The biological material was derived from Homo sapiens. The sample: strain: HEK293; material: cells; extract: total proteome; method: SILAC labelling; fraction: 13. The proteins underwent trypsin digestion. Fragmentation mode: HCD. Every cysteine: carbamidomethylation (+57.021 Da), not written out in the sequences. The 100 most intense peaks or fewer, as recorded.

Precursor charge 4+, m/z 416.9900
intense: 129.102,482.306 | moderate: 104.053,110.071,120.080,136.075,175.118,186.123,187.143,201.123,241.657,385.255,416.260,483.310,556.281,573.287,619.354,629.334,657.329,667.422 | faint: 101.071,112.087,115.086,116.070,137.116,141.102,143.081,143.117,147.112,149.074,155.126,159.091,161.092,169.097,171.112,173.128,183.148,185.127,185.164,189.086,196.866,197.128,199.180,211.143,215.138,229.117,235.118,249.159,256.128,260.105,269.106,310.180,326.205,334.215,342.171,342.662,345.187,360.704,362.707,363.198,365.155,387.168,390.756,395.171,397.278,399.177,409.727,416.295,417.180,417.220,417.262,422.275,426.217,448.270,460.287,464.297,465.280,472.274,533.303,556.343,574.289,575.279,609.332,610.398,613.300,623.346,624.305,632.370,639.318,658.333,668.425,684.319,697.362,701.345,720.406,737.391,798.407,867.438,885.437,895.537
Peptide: STRPNTLDIGKPPLR (99%)
Modifications: none
Elemental formula: C72H125N23O22
Precursor mass error: -3.6 ppm
Intensity explained: 38%
Cleavages seen: 11 of 14
Protein's organism: Homo sapiens
Precursor neutral mass: 1663.931 Da
Order not fixed by the main ion series: S1-T2, P4-N5, P13-L14
Ion assignments:
y4	482.306
y6	667.422
y1	175.118
y4 13C	483.310
b6	657.329
y3	385.255
y4²⁺	241.657
b5	556.281
a6	629.334
b6-H2O	639.318
y4-NH3	465.280
y8²⁺	448.270
b3	345.187
y6 13C	668.425
b8	885.437
y5	610.398
y7²⁺	390.756
immonium R-NH3	112.087
a2	161.092
b6 13C	658.333
y8	895.537
y4-H2O	464.297
b2	189.086
y6²⁺	334.215